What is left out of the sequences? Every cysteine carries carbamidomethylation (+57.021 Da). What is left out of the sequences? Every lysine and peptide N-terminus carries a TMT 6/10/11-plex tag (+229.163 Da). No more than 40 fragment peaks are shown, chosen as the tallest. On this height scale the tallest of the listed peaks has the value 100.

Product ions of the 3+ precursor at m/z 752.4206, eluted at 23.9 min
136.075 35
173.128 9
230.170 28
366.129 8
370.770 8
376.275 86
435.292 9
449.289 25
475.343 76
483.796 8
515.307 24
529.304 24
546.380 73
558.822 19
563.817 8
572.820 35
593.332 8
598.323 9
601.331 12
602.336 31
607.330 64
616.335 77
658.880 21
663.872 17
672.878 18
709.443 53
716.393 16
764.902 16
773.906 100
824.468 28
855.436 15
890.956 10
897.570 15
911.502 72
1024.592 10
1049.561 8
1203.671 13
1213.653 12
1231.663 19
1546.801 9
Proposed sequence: RVIGIECSSISDYAVK (confidence 0.99)
Formula: C93[13C]8H169N23[15N]2O30S; Precursor mass error: +0.1 ppm; Bonds covered: 10 of 15; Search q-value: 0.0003; From protein: type I protein arginine methyltransferase (prmt1, A0A292SXQ0); Taxon: Gallus gallus; Order not shown by the fragments: R1-E6
What each peak is:
* 376.275 = y1 +K
* 475.343 = y2 +V
* 546.380 = y3 +A
* 709.443 = y4 +Y
* 824.468 = y5 +D
* 911.502 = y6 +S
* 1024.592 = y7 +I
* 897.570 = b6
* 449.289 = b6^2
* 529.304 = b7^2 +C
* 572.820 = b8^2 +S
* 1231.663 = b9 +S
* 616.335 = b9^2
* 672.878 = b10^2 +I
* 716.393 = b11^2 +S
* 1546.801 = b12 +D
* 773.906 = b12^2
* 855.436 = b13^2 +Y
* 890.956 = b14^2 +A
* 563.817 = b8-H2O^2
* 1213.653 = b9-H2O
* 607.330 = b9-H2O^2
* 663.872 = b10-H2O^2
* 764.902 = b12-H2O^2
* 1203.671 = a9
* 366.129 = SDY internal
* 136.075 = Imm-Y
* 230.170 = intact tag

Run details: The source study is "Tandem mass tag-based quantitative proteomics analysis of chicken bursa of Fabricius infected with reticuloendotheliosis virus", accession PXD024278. This sample is of Gallus gallus origin. Sample details: strain: specific-pathogen-free chicken; material: bursa of Fabricius; fraction: 8. For digestion, trypsin was used. The spectra come from Q Exactive Plus, and fragmentation was by HCD.